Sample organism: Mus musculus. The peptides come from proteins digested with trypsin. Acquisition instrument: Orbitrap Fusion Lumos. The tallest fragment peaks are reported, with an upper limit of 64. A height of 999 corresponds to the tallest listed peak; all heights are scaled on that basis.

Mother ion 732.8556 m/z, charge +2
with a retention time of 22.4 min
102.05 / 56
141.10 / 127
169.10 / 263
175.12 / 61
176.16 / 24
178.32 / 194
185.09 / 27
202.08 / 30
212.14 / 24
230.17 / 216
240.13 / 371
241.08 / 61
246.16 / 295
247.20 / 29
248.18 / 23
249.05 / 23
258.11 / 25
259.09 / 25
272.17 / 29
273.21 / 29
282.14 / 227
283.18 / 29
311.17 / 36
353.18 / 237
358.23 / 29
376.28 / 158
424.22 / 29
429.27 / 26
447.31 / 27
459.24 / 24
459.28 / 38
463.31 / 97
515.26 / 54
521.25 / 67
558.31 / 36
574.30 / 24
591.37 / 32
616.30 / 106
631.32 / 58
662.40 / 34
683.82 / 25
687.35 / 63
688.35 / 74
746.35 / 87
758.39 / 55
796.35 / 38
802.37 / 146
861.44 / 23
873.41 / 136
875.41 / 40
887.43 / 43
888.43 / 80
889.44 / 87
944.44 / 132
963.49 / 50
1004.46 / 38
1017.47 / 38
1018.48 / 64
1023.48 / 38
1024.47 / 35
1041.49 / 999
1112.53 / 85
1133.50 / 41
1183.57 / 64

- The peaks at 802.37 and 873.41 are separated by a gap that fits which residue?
  The peaks are 71.04 apart, matching alanine (A) with residue mass 71.04.

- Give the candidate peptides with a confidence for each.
  (ac)-AAPAAPAAGETGPDAR
Confidence: 99%

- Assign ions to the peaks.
    102.05 imm(E)
  141.10 internal AP-CO
  169.10 internal AP
  175.12 y1
  185.09 b2
  240.13 internal APA
  246.16 y2
  258.11 internal AGE
  282.14 b3
  311.17 internal APAA
  353.18 b4
  424.22 b5
  515.26 y5
  521.25 y11++
  574.30 b7-H2O
  616.30 y6
  802.37 y8
  873.41 y9
  944.44 y10
  1023.48 y11-H2O
  1024.47 y11-NH3
  1041.49 y11
  1112.53 y12
  1183.57 y13

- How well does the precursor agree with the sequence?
  The m/z should be 732.8575 in theory, so the error is -2.6 ppm.

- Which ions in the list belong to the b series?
  b2, b3, b4 and b5.

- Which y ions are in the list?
  y1, y2, y5, y6, y8, y9, y10, y11, y12 and y13.

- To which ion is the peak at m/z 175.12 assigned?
  m/z 175.12 = y1; the last residue (R), charge 1+.